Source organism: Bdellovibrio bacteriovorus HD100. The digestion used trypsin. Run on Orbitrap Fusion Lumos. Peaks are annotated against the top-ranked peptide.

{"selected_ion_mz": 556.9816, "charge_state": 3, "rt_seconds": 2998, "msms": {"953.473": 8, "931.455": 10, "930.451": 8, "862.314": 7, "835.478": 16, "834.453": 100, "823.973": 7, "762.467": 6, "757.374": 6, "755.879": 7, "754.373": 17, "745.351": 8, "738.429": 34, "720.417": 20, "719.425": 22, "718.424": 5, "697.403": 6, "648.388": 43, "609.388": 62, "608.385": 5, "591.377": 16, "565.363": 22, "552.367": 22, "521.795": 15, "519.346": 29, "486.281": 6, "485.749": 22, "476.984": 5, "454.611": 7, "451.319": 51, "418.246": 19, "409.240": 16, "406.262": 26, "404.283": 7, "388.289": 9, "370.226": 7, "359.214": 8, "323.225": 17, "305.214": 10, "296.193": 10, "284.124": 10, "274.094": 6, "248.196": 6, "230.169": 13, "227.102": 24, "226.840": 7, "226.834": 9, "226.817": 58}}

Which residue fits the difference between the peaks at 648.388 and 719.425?
Observed 71.037, residue mass 71.037, matched to alanine (A).

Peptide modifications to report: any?
Yes: a TMTpro tag on the N-terminus and a TMTpro tag on K10.

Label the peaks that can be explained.
b5 834.453 | y3 609.388 | y1 451.319 | b3 648.388 | y4 738.429 | b2 519.346 | b1 406.262 | int. PE 227.102 | y2 552.367 | b4 719.425 | y4-H2O 720.417 | y5++ 418.246 | y5 835.478 | y3-H2O 591.377 | y5-H2O++ 409.240 | int. ADP 284.124 | y3-H2O++ 296.193 | tag ion 305.214

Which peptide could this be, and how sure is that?
(tmtpro)-TLEADPEGTK(tmtpro) (confident, 99%)

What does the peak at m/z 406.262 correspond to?
m/z 406.262 = b1; the first residue (T), charge 1+.

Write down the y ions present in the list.
y1, y2, y3, y4 and y5.